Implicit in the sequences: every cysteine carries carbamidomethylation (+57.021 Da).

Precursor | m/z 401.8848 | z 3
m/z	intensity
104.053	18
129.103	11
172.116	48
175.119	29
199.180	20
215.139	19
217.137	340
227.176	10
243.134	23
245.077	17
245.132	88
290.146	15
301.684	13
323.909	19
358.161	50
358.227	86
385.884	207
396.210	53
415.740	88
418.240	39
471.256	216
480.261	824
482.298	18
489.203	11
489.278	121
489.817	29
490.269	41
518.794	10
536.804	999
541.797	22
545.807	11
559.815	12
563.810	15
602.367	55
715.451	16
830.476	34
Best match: MLEDLLAKDR (prob. 0.99)
Modified residues: none; Chemical formula: C51H90N14O17S; Monoisotopic mass: 1202.6329 Da; Bonds covered: 9 of 9; Observed mass: 1202.633 Da; Residues whose order the peaks leave open: none
Interpreted peaks: 104.05 = Imm-M, 175.12 = y1, 199.18 = int. LL-CO, 215.14 = int. LE-CO, 217.14 = a2, 227.18 = int. LL, 243.13 = int. LE, 245.08 = int. ED, 245.13 = b2, 290.15 = y2, 301.68 = y5++, 358.16 = int. LED, 358.23 = y6++, 396.21 = precursor-NH3+++, 415.74 = y7++, 418.24 = y3, 471.26 = y8-H2O++, 480.26 = y8++, 489.20 = b4, 489.28 = y4, 536.80 = y9++, 602.37 = y5, 715.45 = y6, 830.48 = y7

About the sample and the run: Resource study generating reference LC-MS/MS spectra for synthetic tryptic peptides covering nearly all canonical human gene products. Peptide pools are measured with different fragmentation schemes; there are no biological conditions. Sample conditions: run type: standard. Precursors were fragmented using HCD. These are synthetic peptides, not a digest.